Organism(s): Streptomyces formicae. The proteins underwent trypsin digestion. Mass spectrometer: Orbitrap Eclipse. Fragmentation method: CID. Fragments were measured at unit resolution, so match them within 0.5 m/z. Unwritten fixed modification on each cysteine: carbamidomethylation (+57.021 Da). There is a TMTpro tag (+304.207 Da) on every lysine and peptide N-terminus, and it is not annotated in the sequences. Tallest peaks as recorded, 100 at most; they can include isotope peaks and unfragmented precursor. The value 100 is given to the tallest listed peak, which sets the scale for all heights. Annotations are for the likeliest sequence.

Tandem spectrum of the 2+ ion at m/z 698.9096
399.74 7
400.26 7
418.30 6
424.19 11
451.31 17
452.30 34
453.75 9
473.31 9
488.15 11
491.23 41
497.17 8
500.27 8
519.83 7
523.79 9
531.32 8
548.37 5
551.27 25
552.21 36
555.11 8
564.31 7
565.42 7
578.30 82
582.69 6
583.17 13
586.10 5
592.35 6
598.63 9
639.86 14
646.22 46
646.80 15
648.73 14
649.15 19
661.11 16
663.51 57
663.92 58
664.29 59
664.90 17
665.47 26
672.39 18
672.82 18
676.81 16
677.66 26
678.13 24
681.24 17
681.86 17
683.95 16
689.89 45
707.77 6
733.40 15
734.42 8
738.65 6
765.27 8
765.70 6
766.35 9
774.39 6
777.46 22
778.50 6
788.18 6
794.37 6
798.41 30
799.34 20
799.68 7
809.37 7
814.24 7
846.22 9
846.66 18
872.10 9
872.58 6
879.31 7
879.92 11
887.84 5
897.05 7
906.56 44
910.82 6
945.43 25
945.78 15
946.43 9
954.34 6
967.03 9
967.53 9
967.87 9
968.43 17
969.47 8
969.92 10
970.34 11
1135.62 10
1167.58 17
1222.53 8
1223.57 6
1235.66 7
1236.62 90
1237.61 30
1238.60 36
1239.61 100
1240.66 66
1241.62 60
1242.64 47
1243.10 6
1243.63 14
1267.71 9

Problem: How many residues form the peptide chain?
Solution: 10 residues in total.

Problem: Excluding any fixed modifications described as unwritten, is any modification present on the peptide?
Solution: None to report.

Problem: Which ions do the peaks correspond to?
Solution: y5+ 491.23, y7+ 733.40, y9+ 945.43, b1+ 452.30, b2+ 551.27, b3+ 664.29, b4+ 777.46, b5+ 906.56, b8+ 1135.62, b9+ 1222.53, a1+ 424.19, precursor-H2O++ 689.89, y7+ M+1 734.42, b4+ M+1 778.50, b9+ M+1 1223.57

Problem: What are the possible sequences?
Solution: FVLLESAASR (99%)